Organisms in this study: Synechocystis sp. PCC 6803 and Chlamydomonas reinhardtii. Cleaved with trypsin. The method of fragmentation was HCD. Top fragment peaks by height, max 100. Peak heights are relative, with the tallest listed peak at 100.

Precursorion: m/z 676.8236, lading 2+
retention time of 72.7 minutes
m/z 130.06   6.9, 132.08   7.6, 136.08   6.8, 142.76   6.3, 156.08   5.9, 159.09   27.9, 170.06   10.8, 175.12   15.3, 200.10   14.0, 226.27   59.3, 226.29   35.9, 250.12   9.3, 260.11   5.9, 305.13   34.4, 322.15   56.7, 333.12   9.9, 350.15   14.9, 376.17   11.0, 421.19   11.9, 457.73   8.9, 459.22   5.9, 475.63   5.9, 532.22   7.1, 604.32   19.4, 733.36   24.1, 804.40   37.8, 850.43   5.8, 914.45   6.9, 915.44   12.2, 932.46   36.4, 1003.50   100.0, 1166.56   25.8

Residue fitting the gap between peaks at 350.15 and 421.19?
The gap is 71.04, which matches alanine (A), residue mass 71.04.

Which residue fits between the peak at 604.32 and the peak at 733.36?
Observed difference: 129.04. Matching residue: glutamate (E). Residue mass: 129.04.

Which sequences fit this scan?
- WYAQAELMNAR | almost certain

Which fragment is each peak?
immonium Y = 136.08 | immonium W = 159.09 | y1 = 175.12 | int(AQ) = 200.10 | a2 = 322.15 | b2 = 350.15 | b3 = 421.19 | y8-H2O++ = 457.73 | b4-NH3 = 532.22 | y5 = 604.32 | y6 = 733.36 | y7 = 804.40 | y8-H2O = 914.45 | y8-NH3 = 915.44 | y8 = 932.46 | y9 = 1003.50 | y10 = 1166.56

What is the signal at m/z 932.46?
m/z 932.46 = y8; the last 8 residues (QAELMNAR), charge 1+.

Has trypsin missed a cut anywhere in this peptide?
Zero.

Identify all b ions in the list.
b2 and b3.